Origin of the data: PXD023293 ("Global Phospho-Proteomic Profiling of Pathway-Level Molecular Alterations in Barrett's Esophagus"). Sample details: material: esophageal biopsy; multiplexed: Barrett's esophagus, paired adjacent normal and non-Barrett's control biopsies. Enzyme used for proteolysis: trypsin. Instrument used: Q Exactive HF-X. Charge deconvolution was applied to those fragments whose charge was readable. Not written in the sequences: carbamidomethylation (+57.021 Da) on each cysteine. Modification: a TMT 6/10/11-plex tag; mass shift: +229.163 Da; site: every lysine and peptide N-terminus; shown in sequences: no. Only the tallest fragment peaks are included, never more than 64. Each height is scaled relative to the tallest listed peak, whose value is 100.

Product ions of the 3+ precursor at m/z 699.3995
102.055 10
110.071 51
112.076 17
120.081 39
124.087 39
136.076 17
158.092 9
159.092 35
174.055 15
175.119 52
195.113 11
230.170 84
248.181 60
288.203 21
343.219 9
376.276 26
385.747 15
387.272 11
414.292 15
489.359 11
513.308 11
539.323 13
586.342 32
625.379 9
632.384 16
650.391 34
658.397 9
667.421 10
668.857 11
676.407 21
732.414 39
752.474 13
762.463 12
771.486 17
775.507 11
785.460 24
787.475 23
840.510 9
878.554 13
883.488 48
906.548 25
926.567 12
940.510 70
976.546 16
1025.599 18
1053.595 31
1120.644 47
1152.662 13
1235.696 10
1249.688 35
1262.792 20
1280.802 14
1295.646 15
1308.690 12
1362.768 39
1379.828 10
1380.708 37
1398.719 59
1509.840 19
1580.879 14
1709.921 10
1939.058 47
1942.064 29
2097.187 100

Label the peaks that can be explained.
imm. E 102.06
imm. F 120.08
y1-NH3 158.09
y1 175.12
whole tag 230.17
y3 387.27
b3 775.51
a4 878.55
b4 906.55
y8 976.55
b6 1120.64
b7 1249.69
b8 1362.77
b9 1509.84
b10 1580.88
b11 1709.92

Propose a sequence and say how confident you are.
SKTMVDELFAEIVR
Posterior probability: 0.99

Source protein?
Ras-related protein Rap-2a (RAP2A, P10114), residues 149 to 162.

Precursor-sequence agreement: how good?
Calculated m/z: 699.3990; error: +0.6 ppm.

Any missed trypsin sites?
The sequence shows 1: after K2.

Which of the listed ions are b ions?
b3, b4, b6, b7, b8, b9, b10 and b11.